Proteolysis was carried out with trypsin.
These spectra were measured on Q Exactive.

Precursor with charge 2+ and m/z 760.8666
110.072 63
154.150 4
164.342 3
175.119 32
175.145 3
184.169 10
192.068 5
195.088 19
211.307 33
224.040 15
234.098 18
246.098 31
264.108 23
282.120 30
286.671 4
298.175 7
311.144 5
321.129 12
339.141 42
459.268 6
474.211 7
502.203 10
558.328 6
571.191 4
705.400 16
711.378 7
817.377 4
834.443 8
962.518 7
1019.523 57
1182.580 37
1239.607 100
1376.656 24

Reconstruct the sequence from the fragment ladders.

The precursor sits at m/z 760.8666 with charge 2+, so the neutral mass is 1519.719 Da.

y ions read from the C-terminal end; the starting point is water plus a proton (19.018):
y1 175.119: +156.101 = R
y? 459.268: +284.149 = a gap, perhaps Q + R
y? 558.328: +99.060 = V
y? 705.400: +147.072 = F
y? 834.443: +129.043 = E
y? 962.518: +128.075 = Q
y? 1019.523: +57.005 = G
y? 1182.580: +163.057 = Y
y? 1239.607: +57.027 = G
y? 1376.656: +137.049 = H
Step from the final y ion to the whole peptide (MH+): 144.07 = a gap, perhaps G + S

b ions: N-terminus first, starting mass one proton (1.007):
b? 282.120: +281.113 = an open gap
b? 339.141: +57.021 = G
b? 502.203: +163.062 = Y

Putting the steps together: [gap 144.07]HGYGQEFV[gap 284.149]R. This is not a full sequence.

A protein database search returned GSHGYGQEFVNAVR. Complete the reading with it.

Gap 144.07 -> GS (144.053)
Gap 284.149 -> NAV (284.148)
Peptide mass: 1519.717 Da (calculated).

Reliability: 0.99
Peak annotations: immonium H at 110.072 | y1 at 175.119 | int HG at 195.088 | b3-H2O at 264.108 | b3 at 282.120 | a4 at 311.144 | b4-H2O at 321.129 | b4 at 339.141 | y4 at 459.268 | a5 at 474.211 | b5 at 502.203 | y5 at 558.328 | y6 at 705.400 | y7 at 834.443 | y8 at 962.518 | y9 at 1019.523 | y10 at 1182.580 | y11 at 1239.607 | y12 at 1376.656